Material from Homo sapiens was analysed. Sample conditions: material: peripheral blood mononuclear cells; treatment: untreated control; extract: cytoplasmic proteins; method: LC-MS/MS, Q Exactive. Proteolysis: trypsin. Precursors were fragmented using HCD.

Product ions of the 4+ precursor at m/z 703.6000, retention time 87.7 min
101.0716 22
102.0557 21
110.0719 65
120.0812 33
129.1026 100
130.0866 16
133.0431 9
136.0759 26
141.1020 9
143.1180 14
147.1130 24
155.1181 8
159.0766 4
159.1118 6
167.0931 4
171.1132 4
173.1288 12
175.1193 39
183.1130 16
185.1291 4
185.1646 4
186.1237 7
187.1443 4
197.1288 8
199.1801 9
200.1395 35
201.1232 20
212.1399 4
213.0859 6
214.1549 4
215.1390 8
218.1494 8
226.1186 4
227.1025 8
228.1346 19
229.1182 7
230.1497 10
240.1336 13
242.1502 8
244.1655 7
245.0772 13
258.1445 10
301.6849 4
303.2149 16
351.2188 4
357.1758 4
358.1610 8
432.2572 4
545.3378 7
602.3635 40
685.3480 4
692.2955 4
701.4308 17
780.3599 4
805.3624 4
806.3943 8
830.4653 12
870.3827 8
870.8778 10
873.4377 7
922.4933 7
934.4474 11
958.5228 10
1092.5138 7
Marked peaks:
mz,ion
101.0716,Imm-Q
102.0557,Imm-E
110.0719,Imm-H
136.0759,Imm-Y
175.1193,y1
200.1395,a2
228.1346,b2
242.1502,internal-VAA
301.6849,y5++
303.2149,y2
351.2188,y6++
357.1758,b3
432.2572,y3
545.3378,y4
602.3635,y5
701.4308,y6
830.4653,y7
870.3827,b16++
870.8778,b16++ M+1
958.5228,y8
First choice: NLEEGHSSTVAAHYNELQEVGLEKR isolated at M+1
Conf.: 85%
Modifications: none | Elemental formula: C119H188N36O43 | Calculated mass: 2809.3631 Da | Explained intensity: 44% | Precursor neutral mass: 2810.371 Da (M+1 peak)